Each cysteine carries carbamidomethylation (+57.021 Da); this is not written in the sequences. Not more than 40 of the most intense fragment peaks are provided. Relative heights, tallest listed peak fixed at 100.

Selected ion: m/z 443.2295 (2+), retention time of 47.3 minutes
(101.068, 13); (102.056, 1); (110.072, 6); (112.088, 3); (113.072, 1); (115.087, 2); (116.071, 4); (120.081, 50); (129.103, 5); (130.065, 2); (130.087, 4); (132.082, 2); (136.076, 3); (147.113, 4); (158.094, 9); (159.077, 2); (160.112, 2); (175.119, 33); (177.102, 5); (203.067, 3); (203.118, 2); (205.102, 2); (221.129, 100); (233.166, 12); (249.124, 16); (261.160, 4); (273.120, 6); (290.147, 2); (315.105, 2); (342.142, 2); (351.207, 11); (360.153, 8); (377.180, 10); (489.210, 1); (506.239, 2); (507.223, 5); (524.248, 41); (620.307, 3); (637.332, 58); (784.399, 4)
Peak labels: y1 +R at 175.119, y2 +D at 290.147, y3 +S at 377.180, y4 +F at 524.248, y5 +L at 637.332, y6 +F at 784.399, b2 +TF at 249.124, y1-17 at 158.094, y2-17 at 273.120, y3-17 at 360.153, y4-18 at 506.239, y4-17 at 507.223, y5-17 at 620.307, a2 at 221.129, internal SD at 203.067, internal FL-28 at 233.166, internal FL at 261.160, immonium R-17 at 112.088, immonium F at 120.081
Ranked matches:
#1 TFLFSDR, probability 0.99
Mods: none; Calculated monoisotopic mass: 884.4392 Da; Mass error: +5.9 ppm; Measured neutral mass: 884.444 Da

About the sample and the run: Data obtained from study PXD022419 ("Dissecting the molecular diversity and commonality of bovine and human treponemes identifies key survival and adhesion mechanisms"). Sample conditions: material: cell pellet. The peptides result from digestion with trypsin. Data were collected on Q Exactive.